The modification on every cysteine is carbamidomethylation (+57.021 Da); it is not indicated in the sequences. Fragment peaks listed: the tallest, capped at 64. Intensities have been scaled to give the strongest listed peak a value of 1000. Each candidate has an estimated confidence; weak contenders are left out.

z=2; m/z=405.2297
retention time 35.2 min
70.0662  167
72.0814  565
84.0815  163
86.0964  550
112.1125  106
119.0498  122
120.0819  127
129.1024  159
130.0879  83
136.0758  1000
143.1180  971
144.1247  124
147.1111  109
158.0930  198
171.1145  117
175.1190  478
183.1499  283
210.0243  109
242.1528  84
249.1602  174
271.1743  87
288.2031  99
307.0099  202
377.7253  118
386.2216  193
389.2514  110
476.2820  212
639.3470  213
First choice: AVYSTIR - firm, 99%
Mods: none
Calculated monoisotopic mass: 808.4443 Da
Bond coverage: 5 of 6
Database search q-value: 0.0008
Protein: Phosphate acyltransferase (plsX, Q97TA6)
Protein positions: 303-309
Organism: Streptococcus pneumoniae
Neutral mass: 808.445 Da
Ions assigned: 175.12 y1, 288.20 y2, 389.25 y3, 476.28 y4, 639.35 y5, 171.11 b2, 158.09 y1-NH3, 271.17 y2-NH3, 143.12 a2, 72.08 immonium V, 86.10 immonium L/I, 136.08 immonium Y

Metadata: The sample was prepared from Streptococcus pneumoniae TIGR4. Sample conditions: strain: TIGR4; material: purified 70S ribosome; extract: in-gel trypsin digest, three gel slices. The digestion used trypsin. Spectra were acquired on Q Exactive HF.